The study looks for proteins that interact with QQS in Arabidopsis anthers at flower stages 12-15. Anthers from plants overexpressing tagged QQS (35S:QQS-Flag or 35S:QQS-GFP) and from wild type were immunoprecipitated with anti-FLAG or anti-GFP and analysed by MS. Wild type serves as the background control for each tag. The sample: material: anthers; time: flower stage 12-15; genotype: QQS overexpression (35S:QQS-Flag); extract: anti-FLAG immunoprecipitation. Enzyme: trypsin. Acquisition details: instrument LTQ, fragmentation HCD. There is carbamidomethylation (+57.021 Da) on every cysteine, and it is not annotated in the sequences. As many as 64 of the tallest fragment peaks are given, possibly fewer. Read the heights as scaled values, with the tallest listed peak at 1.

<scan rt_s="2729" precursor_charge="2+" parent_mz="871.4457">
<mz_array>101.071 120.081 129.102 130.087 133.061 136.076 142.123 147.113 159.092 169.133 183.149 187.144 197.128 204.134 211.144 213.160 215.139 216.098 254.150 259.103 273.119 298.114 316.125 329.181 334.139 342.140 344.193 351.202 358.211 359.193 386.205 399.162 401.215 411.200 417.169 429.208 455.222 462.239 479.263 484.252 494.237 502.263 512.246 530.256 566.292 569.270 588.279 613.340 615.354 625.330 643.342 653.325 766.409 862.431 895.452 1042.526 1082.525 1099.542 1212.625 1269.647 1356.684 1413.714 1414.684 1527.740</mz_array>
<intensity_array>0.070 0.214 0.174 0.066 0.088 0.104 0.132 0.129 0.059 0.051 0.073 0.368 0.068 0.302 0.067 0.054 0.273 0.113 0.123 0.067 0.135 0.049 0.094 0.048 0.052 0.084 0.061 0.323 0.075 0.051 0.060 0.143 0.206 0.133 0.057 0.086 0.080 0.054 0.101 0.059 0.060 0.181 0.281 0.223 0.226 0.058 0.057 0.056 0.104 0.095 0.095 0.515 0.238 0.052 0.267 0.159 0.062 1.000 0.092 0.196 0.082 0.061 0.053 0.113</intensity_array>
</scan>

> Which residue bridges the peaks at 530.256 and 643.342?
The gap is 113.086, which matches leucine or isoleucine (L/I), residue mass 113.084.

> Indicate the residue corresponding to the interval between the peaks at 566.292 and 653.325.
The peaks are 87.033 apart, matching serine (S) with residue mass 87.032.

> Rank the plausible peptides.
ITGGGSGIGFEISSQFGK
Probability correct: 0.99
Other candidates: n/a

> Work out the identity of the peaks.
[(1099.542, "y(10)"), (653.325, "y(6)"), (187.144, "a(2)"), (351.202, "y(3)"), (204.134, "y(2)"), (512.246, "b(7)-H2O"), (215.139, "b(2)"), (895.452, "y(8)"), (766.409, "y(7)"), (566.292, "y(5)"), (530.256, "b(7)"), (120.081, "Imm-F"), (1269.647, "y(12)"), (502.263, "a(7)"), (129.102, "y(1)-H2O"), (1042.526, "y(9)"), (273.119, "int(TGGG)"), (147.113, "y(1)"), (254.150, "b(3)-H2O"), (1527.740, "y(16)"), (216.098, "int(SQ)"), (479.263, "y(4)"), (625.330, "b(8)-H2O"), (643.342, "b(8)"), (1212.625, "y(11)"), (1356.684, "y(13)"), (455.222, "b(6)-H2O"), (358.211, "a(5)"), (101.071, "Imm-Q"), (197.128, "b(2)-H2O"), (259.103, "int(GGGS)"), (130.087, "y(1)-NH3"), (1082.525, "y(10)-NH3"), (386.205, "b(5)"), (462.239, "y(4)-NH3"), (334.139, "int(GFE)"), (862.431, "prec-H2O²⁺"), (329.181, "b(4)")]

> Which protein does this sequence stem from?
Peroxisomal 2,4-dienoyl-CoA reductase [(3E)-enoyl-CoA-producing] (At3g12800, Q9LTV6), residues 17 to 34; it is shared, with other genes numbering 2.

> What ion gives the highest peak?
That peak, m/z 1099.542, is y(10): the last 10 residues (GFEISSQFGK), charge 1+.